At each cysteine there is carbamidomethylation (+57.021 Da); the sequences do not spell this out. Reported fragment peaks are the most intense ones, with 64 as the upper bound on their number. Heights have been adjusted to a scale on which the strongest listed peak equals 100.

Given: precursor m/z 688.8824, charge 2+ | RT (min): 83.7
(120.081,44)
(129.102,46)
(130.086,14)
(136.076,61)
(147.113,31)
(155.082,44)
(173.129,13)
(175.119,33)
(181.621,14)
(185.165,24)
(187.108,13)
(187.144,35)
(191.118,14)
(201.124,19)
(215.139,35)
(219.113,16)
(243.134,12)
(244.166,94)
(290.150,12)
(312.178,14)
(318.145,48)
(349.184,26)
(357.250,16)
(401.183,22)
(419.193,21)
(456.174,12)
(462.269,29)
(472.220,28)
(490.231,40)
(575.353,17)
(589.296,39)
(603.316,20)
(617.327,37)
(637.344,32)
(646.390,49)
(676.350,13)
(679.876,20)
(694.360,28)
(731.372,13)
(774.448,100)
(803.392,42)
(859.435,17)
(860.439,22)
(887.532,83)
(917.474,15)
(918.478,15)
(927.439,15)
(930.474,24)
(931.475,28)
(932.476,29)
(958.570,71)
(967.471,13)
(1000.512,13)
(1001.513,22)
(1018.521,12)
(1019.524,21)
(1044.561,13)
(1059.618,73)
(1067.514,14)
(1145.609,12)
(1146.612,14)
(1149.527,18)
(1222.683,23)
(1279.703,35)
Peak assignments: imm Y (136.08) | b2 (155.08) | LS-CO internal (173.13) | y1 (175.12) | LS internal (201.12) | a3 (290.15) | b3 (318.15) | y3 (349.18) | b4-H2O (401.18) | b4 (419.19) | y4 (462.27) | b5-H2O (472.22) | b5 (490.23) | y5 (575.35) | b6 (603.32) | y6 (646.39) | parent-H2O++ (679.88) | b7 (731.37) | y7 (774.45) | y8 (887.53) | y9 (958.57) | y10 (1059.62) | y11 (1222.68) | y12 (1279.70)
Ranking:
* PGYTAIQALLSSR (99%)
PTMs: none
Calculated monoisotopic mass: 1375.7460 Da
Cleavages seen: 11 of 12
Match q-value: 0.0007
Observed mass: 1375.750 Da
Order not fixed by the main ion series: none

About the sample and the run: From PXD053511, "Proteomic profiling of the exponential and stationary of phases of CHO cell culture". The sample derives from Cricetulus griseus. Experimental condition: strain: CHO-K1GS (non-antibody producing); material: cell pellet; medium: CD FortiCHO with 4 mM L-glutamine; treatment: cycloheximide before harvest; dose: 100 µg/ml for 5 min; time: 96 h (exponential phase). The peptides result from digestion with trypsin. Note that the data were acquired on Orbitrap Eclipse with HCD fragmentation.